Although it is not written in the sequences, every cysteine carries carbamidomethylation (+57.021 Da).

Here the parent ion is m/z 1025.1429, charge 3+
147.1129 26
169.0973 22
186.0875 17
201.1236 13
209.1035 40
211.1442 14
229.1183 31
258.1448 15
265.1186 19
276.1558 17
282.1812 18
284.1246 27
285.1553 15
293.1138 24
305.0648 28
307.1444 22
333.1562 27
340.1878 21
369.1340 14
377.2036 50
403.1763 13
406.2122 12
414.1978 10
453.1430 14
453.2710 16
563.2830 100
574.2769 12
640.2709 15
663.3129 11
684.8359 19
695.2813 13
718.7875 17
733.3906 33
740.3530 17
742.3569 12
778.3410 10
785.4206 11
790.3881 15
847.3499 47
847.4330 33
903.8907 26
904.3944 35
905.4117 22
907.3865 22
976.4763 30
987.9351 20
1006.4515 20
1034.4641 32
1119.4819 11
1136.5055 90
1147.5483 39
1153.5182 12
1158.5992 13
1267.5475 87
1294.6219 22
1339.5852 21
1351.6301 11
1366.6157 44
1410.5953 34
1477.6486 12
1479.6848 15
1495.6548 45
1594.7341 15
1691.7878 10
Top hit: YECNKPLELFGQVEVMCENGIWTEK
P(correct): 0.99
Elemental formula: C135H205N33O43S3 | Precursor mass error: +1.2 ppm | Bonds covered: 20 of 24 | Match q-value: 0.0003 | From protein: Complement factor H (Cfh, P06909) | Precursor neutral mass: 3072.407 Da
Assigned peaks: 147.11 = y1; 276.16 = y2; 377.20 = y3; 563.28 = y4; 733.39 = y6; 847.43 = y7; 976.48 = y8; 1136.51 = y9; 1267.55 = y10; 1366.62 = y11; 1495.65 = y12; 1594.73 = y13; 293.11 = b2; 453.14 = b3; 695.28 = b5; 905.41 = b7; 1034.46 = b8; 1147.55 = b9; 574.28 = b9(2+); 1294.62 = b10; 1351.63 = b11; 1479.68 = b12; 740.35 = b12(2+); 258.14 = y2-H2O; 1119.48 = y9-NH3; 1477.65 = y12-H2O; 265.12 = a2; 186.09 = int GQ; 201.12 = int VE-CO; 211.14 = int PL; 229.12 = int VE; 285.16 = int GQV; 333.16 = int FGQ; 340.19 = int PLE; 403.18 = int CNK; 414.20 = int GQVE; 453.27 = int PLEL

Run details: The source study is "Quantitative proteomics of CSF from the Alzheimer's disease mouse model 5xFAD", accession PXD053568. The material is from Mus musculus. Sample details: material: cerebrospinal fluid. The digest was prepared with trypsin. Peptides were fragmented with HCD and the spectra were recorded on Q Exactive HF.